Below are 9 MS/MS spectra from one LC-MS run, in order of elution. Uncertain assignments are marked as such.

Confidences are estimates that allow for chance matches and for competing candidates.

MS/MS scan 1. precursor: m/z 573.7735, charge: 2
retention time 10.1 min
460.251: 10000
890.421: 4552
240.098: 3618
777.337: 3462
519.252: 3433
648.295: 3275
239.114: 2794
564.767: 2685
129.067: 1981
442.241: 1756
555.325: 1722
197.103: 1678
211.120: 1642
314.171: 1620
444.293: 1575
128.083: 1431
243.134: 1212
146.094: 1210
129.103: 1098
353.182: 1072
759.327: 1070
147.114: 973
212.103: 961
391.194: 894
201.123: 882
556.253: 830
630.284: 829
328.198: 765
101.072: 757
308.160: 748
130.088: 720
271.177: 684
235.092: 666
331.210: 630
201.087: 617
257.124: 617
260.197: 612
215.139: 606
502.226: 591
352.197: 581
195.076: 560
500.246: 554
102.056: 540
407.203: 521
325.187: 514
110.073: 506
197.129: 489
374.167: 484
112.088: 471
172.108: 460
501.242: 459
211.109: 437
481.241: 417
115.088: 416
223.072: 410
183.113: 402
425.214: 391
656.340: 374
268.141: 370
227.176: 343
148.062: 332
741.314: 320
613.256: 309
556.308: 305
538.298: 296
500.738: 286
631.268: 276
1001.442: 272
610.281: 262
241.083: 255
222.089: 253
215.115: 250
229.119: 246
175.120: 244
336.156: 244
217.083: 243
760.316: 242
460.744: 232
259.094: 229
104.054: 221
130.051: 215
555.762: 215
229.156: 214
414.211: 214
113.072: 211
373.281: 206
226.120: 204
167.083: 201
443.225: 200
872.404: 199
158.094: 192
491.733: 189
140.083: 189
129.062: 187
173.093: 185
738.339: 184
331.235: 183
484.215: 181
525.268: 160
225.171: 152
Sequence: QQLEEQRSE (prob. 0.99)
Precursor neutral mass: 1145.532 Da
Explained peaks:
y1 148.062
y2 235.092
y3 391.194
y4 519.252
y5 648.295
y6 777.337
y7 890.421
b2 257.124
b8++ 500.246
y1-H2O 130.051
y2-H2O 217.083
y3-NH3 374.167
y4-H2O 501.242
y4-NH3 502.226
y5-H2O 630.284
y5-NH3 631.268
y6-H2O 759.327
y6-NH3 760.316
y7-H2O 872.404
y8-H2O++ 500.738
b2-H2O 239.114
b2-NH3 240.098
b3-H2O 352.197
b3-NH3 353.182
b4-H2O 481.241
b5-H2O 610.281
b6-H2O 738.339
b8-NH3++ 491.733
a1 101.072
precursor-H2O++ 564.767
int(LE-CO) 215.139
int(EE-H2O) 241.083
int(LE) 243.134
int(EE) 259.094
int(EQR) 414.211
E immonium 102.056
R-NH3 immonium 112.088

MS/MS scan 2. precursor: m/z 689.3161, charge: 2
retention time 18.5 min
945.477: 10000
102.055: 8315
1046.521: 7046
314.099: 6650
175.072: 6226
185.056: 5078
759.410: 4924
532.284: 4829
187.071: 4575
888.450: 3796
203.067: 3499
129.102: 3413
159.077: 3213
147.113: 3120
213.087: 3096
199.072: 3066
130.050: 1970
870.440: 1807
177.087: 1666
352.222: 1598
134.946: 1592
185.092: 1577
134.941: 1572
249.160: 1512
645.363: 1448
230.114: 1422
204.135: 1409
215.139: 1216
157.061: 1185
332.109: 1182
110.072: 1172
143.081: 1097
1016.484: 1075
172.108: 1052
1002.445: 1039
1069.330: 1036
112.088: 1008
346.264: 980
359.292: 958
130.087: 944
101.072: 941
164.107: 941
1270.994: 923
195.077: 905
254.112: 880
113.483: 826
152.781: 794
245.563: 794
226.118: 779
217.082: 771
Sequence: DSETGENIRQAAS (prob. 0.99)
Precursor neutral mass: 1376.618 Da
Explained peaks:
y2 177.087
y5 532.284
y6 645.363
y7 759.410
y8 888.450
y9 945.477
y10 1046.521
b2 203.067
b3 332.109
b9 1002.445
y2-H2O 159.077
y3-H2O 230.114
y8-H2O 870.440
b2-H2O 185.056
b3-H2O 314.099
a2 175.072
int(AA) 143.081
int(GE) 187.071
int(SE-H2O) 199.072
int(SE) 217.082
Q immonium 101.072
E immonium 102.055
R-NH3 immonium 112.088

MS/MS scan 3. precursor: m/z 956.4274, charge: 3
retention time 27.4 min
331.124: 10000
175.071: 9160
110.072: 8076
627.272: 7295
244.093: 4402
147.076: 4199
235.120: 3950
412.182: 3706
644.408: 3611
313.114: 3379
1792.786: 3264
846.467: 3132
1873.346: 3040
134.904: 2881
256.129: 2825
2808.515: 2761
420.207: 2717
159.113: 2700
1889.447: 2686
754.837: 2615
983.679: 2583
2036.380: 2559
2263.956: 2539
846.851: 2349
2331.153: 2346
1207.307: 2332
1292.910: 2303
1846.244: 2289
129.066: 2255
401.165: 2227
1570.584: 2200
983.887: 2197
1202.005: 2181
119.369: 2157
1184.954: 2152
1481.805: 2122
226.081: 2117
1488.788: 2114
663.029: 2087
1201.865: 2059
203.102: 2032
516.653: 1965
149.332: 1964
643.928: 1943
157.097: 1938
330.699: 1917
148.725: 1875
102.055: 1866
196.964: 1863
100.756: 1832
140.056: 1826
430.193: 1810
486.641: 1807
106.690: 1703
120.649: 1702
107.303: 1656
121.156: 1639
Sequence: SSSSVTTSEAHPSTPC(cam)SSDDSDLERVK as its M+1 isotope (prob. 0.60); alternatively something else (prob. 0.40)
Precursor neutral mass: 2866.260 Da (M+1 peak)
Explained peaks:
y5 644.408
y7 846.467
y16 1792.786
b2 175.071
b3-H2O 244.093
b4-H2O 331.124
b5-H2O 430.193
a2 147.076
E immonium 102.055
H immonium 110.072

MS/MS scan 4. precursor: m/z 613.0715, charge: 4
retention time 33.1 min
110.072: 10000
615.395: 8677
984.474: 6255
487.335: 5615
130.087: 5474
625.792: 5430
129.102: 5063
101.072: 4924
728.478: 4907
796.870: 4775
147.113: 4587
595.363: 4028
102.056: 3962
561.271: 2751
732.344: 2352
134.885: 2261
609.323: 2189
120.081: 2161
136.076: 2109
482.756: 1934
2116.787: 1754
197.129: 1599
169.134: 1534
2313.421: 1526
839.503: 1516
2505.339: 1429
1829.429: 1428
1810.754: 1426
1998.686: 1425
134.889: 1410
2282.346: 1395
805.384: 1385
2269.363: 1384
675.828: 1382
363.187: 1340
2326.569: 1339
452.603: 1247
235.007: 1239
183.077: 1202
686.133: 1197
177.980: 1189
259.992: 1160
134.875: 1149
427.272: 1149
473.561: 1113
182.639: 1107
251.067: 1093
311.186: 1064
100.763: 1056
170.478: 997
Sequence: AQRELEEQHEVNEQLQARIK as its M+1 isotope (prob. 0.90)
Precursor neutral mass: 2448.257 Da (M+1 peak)
Explained peaks:
y1 147.113
y4 487.335
y5 615.395
y6 728.478
b8 984.474
b9++ 561.271
b10++ 625.792
b12++ 732.344
b13++ 796.870
y1-H2O 129.102
y1-NH3 130.087
y7-NH3 839.503
b2-NH3 183.077
Q immonium 101.072
E immonium 102.056
H immonium 110.072

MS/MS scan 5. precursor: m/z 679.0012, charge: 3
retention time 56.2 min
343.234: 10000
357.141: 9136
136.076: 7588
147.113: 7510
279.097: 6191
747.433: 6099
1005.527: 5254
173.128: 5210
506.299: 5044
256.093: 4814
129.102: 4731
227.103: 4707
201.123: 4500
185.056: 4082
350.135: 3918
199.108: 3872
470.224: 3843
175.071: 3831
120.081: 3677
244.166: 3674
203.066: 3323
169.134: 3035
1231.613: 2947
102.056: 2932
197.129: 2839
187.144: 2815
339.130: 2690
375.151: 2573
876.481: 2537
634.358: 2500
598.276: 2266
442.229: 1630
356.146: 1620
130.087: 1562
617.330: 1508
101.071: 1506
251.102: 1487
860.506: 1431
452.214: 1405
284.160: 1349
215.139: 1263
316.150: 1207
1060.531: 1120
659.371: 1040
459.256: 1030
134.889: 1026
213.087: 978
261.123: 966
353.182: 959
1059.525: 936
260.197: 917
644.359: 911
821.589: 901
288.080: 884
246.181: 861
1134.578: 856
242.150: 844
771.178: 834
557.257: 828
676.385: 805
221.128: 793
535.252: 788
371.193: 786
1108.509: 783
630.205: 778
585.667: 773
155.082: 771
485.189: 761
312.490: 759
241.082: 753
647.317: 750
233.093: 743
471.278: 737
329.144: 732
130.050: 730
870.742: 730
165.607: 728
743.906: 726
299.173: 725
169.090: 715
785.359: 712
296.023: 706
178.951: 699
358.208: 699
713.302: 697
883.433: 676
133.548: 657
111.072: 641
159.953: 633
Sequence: DSATISLDPEEEIQYPVK as its M+1 isotope (prob. 0.99)
Precursor neutral mass: 2033.982 Da (M+1 peak)
Explained peaks:
y1 147.113
y2 246.181
y3 343.234
y4 506.299
y5 634.358
y6 747.433
y7 876.481
y8 1005.527
y9 1134.578
y10 1231.613
b2 203.066
b4 375.151
y1-H2O 129.102
y1-NH3 130.087
y5-NH3 617.330
b2-H2O 185.056
b3-H2O 256.093
b4-H2O 357.141
b5-H2O 470.224
b6-H2O 557.257
b8-H2O 785.359
a2 175.071
int(PV-CO) 169.134
int(IS-CO) 173.128
int(TI-CO) 187.144
int(PV) 197.129
int(PE-CO) 199.108
int(IS) 201.123
int(DP) 213.087
int(TI) 215.139
int(PE) 227.103
int(IQ) 242.150
int(YP) 261.123
int(SLD) 316.150
int(EIQ-H2O) 353.182
int(PEE) 356.146
int(EIQ) 371.193
int(PEEE) 485.189
int(PEEEI) 598.276
Q immonium 101.071
E immonium 102.056
Y immonium 136.076

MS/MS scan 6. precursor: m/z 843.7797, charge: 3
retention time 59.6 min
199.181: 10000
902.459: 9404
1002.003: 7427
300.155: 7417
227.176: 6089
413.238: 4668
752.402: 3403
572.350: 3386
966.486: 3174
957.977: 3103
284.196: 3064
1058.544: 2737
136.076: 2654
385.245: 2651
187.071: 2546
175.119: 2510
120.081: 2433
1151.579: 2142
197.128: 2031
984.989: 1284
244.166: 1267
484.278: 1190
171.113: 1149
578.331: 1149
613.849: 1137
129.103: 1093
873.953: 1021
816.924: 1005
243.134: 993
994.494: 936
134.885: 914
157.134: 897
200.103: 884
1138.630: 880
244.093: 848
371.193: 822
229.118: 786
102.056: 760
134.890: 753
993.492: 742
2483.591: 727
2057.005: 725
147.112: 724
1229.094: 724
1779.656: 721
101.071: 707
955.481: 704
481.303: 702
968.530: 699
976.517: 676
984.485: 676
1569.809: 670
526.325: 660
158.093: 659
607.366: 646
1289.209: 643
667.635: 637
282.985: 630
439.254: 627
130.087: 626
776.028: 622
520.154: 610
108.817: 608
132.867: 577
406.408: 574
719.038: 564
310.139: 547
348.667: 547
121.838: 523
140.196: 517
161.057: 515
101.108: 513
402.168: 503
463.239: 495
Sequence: LLGEIAQGNENYAGIAARDVAGGLR as its M+1 isotope (prob. 0.99)
Precursor neutral mass: 2528.317 Da (M+1 peak)
Explained peaks:
y1 175.119
y6 572.350
y12++ 578.331
y13++ 613.849
y15++ 752.402
y16++ 816.924
y17++ 873.953
y18++ 902.459
y19++ 966.486
y20++ 1002.003
y21++ 1058.544
y23++ 1151.579
b2 227.176
b3 284.196
b4 413.238
b5 526.325
y1-NH3 158.093
y10-NH3 968.530
y10-H2O++ 484.278
y12-NH3 1138.630
y19-NH3++ 957.977
y20-NH3++ 993.492
a2 199.181
a4 385.245
int(LG) 171.113
int(GE) 187.071
int(AQ) 200.103
int(EI) 243.134
int(NE) 244.093
int(LGE) 300.155
int(GEIA) 371.193
Q immonium 101.071
E immonium 102.056
Y immonium 136.076

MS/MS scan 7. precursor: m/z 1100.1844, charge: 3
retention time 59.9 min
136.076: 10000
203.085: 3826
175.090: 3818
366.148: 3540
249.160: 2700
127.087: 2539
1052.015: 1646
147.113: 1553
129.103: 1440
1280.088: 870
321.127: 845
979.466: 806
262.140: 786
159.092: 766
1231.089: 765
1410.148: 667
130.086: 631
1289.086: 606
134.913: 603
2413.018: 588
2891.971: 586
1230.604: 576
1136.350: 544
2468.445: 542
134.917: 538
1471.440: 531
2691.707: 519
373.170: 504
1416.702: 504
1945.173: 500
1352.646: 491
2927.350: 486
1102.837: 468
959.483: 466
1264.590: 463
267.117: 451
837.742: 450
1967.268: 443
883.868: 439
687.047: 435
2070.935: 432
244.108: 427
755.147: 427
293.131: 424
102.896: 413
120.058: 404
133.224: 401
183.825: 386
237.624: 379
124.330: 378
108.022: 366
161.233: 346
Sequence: AMYIDGWIEDGEVRMN(deam)PPRPETSYVQDK as its M+1 isotope (prob. 0.50); alternatively AMYIDGWIEDGEVRMNPPRPETSYVQDK as its M+2 isotope (prob. 0.35)
Precursor neutral mass: 3297.531 Da (M+1 peak)
Explained peaks for the first candidate:
y1 147.113
y2 262.140
y12 1416.702
y16++ 959.483
y21++ 1231.089
y23++ 1352.646
y24++ 1410.148
b2 203.085
b3 366.148
b22++ 1280.088
y1-H2O 129.103
y1-NH3 130.086
y3-NH3 373.170
a2 175.090
int(GW) 244.108
Y immonium 136.076
W immonium 159.092

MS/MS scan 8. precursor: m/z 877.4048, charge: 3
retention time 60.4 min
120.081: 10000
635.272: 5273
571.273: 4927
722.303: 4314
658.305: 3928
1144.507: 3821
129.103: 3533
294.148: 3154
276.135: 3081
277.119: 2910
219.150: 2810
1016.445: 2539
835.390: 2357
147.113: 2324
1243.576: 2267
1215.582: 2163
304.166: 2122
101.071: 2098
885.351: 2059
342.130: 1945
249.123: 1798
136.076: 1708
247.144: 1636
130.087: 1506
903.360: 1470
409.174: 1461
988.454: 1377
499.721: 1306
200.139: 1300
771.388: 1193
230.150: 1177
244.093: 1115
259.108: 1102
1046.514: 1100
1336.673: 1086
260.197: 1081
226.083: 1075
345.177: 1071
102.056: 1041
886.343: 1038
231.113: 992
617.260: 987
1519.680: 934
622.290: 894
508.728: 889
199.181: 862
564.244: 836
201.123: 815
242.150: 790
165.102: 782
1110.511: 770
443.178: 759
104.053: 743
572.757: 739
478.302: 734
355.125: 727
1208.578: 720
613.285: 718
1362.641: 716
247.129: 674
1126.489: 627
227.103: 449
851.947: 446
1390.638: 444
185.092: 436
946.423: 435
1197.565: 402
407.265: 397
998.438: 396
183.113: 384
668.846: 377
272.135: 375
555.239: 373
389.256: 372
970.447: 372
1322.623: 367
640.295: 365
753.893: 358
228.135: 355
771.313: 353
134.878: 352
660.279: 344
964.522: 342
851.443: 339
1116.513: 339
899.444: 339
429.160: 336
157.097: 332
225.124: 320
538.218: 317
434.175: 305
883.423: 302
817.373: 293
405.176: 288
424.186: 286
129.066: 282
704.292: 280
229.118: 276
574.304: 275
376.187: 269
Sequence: ENEMRENLQVFEFQLSPEDM(ox)K as its M+1 isotope (prob. 0.99)
Precursor neutral mass: 2629.193 Da (M+1 peak)
Explained peaks:
y1 147.113
y2 294.148
y3 409.174
y4 538.218
y5 635.272
y6 722.303
y7 835.390
y9 1110.511
b2 244.093
b5 660.279
b7 903.360
b8 1016.445
b8++ 508.728
b9 1144.507
b9++ 572.757
b10 1243.576
b10++ 622.290
b11 1390.638
b12 1519.680
y1-H2O 129.103
y1-NH3 130.087
y2-CH4SO 230.150
y2-NH3 277.119
y3-CH4SO 345.177
y5-CH4SO 571.273
y5-H2O 617.260
y6-CH4SO 658.305
y6-H2O 704.292
y7-CH4SO 771.388
y7-H2O 817.373
y8-CH4SO 899.444
y8-NH3 946.423
y9-CH4SO 1046.514
y11-CH4SO 1322.623
b2-H2O 226.083
b3-H2O 355.125
b6-H2O 771.313
b7-H2O 885.351
b7-NH3 886.343
b7-H2O++ 443.178
b8-H2O 998.438
b8-H2O++ 499.721
b9-H2O 1126.489
b9-NH3++ 564.244
b10-H2O++ 613.285
a1 102.056
a8 988.454
a9 1116.513
a10 1215.582
a11 1362.641
int(SP-CO) 157.097
int(LS-H2O) 183.113
int(SP) 185.092
int(NL-CO) 200.139
int(LS) 201.123
int(VF-CO) 219.150
int(PE) 227.103
int(NL) 228.135
int(LQ) 242.150
int(VF) 247.144
int(FQ) 276.135
int(PED) 342.130
int(VFE) 376.187
int(EFQ) 405.176
int(FEF) 424.186
int(SPED) 429.160
Q immonium 101.071
M immonium 104.053
F immonium 120.081

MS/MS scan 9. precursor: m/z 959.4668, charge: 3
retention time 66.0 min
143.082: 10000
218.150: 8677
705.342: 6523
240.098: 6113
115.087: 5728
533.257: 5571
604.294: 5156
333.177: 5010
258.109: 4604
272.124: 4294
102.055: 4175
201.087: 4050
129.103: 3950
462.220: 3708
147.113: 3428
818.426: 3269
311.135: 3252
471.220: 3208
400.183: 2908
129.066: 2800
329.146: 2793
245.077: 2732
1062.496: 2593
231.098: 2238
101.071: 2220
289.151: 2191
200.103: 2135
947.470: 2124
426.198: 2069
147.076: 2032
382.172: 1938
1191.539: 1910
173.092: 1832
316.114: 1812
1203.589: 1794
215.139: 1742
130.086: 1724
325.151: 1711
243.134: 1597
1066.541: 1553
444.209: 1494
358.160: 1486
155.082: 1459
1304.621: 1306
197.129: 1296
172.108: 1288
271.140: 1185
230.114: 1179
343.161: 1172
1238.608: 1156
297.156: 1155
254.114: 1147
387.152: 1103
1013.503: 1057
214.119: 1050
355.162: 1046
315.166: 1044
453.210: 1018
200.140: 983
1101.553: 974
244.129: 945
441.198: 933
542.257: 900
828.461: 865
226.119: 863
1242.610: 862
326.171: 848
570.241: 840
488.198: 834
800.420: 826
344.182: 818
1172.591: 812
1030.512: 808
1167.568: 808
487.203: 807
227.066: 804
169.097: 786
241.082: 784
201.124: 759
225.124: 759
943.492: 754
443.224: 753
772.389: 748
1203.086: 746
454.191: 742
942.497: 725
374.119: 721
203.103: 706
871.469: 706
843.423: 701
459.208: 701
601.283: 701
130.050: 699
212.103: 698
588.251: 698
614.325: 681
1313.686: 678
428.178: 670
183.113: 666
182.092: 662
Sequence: AAEQAASDLRTQVTELEDELTAAEDAK as its M+1 isotope (prob. 0.99)
Precursor neutral mass: 2875.379 Da (M+1 peak)
Explained peaks:
y1 147.113
y2 218.150
y3 333.177
y4 462.220
y5 533.257
y6 604.294
y7 705.342
y8 818.426
y9 947.470
y10 1062.496
y11 1191.539
y12 1304.621
y19++ 1066.541
y21++ 1167.568
y22++ 1203.086
y23++ 1238.608
b2 143.082
b3 272.124
b4 400.183
b5 471.220
b6 542.257
b10 1013.503
b12 1242.610
y1-H2O 129.103
y1-NH3 130.086
y2-H2O 200.140
y2-NH3 201.124
y3-H2O 315.166
y4-H2O 444.209
y8-H2O 800.420
b3-H2O 254.114
b4-H2O 382.172
b5-H2O 453.210
b5-NH3 454.191
a2 115.087
a3 244.129
a5 443.224
int(TA-H2O) 155.082
int(QA-CO) 172.108
int(TA) 173.092
int(LT-H2O) 197.129
int(QA) 200.103
int(AE) 201.087
int(TE-CO) 203.103
int(TQ-H2O) 212.103
int(LT) 215.139
int(EL-H2O) 225.124
int(ED-H2O) 227.066
int(TQ) 230.114
int(TE) 231.098
int(EQ-H2O) 240.098
int(EL) 243.134
int(ED) 245.077
int(EQ) 258.109
int(QAA) 271.140
int(AEQ-H2O) 311.135
int(AED) 316.114
int(TEL-H2O) 326.171
int(AEQ) 329.146
int(TEL) 344.182
int(LED) 358.160
int(EDE) 374.119
int(AAED) 387.152
int(DELT) 459.208
int(ELED) 487.203
Q immonium 101.071
E immonium 102.055
y22++ iso1 1203.589

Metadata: This sample is of Mus musculus origin. Protein digestion was performed with trypsin. Precursor fragmentation: HCD.